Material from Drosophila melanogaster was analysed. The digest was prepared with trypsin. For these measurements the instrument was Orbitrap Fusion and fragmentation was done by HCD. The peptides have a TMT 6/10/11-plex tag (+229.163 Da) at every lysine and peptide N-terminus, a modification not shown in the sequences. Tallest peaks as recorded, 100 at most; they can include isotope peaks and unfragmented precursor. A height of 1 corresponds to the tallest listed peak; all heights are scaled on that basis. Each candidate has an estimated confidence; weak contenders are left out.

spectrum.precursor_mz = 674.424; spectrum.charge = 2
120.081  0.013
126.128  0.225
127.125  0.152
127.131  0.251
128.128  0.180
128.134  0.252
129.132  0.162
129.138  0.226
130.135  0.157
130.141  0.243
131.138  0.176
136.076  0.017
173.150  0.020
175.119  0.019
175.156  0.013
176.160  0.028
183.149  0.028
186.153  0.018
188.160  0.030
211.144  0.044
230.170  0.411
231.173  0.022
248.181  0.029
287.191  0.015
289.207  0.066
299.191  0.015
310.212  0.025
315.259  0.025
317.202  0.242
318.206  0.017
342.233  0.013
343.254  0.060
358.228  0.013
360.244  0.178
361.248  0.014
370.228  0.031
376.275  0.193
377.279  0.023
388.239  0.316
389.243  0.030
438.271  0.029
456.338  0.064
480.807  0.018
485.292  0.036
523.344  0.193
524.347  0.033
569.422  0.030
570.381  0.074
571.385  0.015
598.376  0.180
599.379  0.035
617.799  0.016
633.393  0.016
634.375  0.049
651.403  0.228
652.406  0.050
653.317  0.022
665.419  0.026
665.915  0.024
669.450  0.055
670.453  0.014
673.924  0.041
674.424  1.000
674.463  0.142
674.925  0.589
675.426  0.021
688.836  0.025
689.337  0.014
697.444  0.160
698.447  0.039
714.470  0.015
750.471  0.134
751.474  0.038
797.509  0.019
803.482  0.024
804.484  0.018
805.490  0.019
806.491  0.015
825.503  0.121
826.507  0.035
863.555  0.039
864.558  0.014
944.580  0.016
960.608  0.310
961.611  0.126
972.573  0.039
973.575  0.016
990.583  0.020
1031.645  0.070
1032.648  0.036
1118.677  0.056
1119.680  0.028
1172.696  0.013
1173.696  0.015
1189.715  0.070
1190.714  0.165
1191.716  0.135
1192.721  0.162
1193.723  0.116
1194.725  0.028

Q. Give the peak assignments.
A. imm. F (120.08), tag reporter (126.13), tag reporter (127.13), tag reporter (127.13), tag reporter (128.13), tag reporter (128.13), tag reporter (129.13), tag reporter (129.14), tag reporter (130.14), tag reporter (130.14), tag reporter (131.14), internal PL-CO (183.15), internal PL (211.14), cleaved tag (230.17), cleaved tag 13C (231.17), a1+ (289.21), internal PLV (310.21), b1+ (317.20), b1+ 13C (318.21), a2+ (360.24), a2+ 13C (361.25), b2-H2O+ (370.23), y1+ (376.28), y1+ 13C (377.28), b2+ (388.24), b2+ 13C (389.24), internal PLVQ (438.27), y6++ (480.81), b3+ (485.29), y2+ (523.34), y2+ 13C (524.35), a4+ (570.38), a4+ 13C (571.39), b4+ (598.38), b4+ 13C (599.38), y3-H2O+ (633.39), y3-NH3+ (634.38), y3+ (651.40), y3+ 13C (652.41), precursor-H2O++ (665.42), precursor-H2O++ 13C (665.92), a5+ (669.45), a5+ 13C (670.45), precursor++ (674.42), precursor++ 13C (674.93), precursor++ 13C2 (675.43), b5+ (697.44), b5+ 13C (698.45), y4+ (750.47), y4+ 13C (751.47), a6+ (797.51), b6+ (825.50), b6+ 13C (826.51), y5+ (863.56), y5+ 13C (864.56), a7+ (944.58), y6+ (960.61), y6+ 13C (961.61), b7+ (972.57), b7+ 13C (973.58), y7+ (1031.65), y7+ 13C (1032.65)

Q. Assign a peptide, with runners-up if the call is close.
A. SAPLVQFK
Probability: 0.99